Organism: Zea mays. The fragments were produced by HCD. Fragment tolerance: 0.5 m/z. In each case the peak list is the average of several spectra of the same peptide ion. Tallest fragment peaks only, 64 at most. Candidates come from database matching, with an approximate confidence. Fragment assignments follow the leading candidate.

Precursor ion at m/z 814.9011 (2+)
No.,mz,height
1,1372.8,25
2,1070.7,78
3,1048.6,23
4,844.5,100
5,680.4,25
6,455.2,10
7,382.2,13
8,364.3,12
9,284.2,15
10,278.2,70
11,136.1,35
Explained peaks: 278.2 (y2), 844.5 (y7), 1070.7 (y9)
First choice: EQTSILLHANEDMK
Confidence in the match: 0.60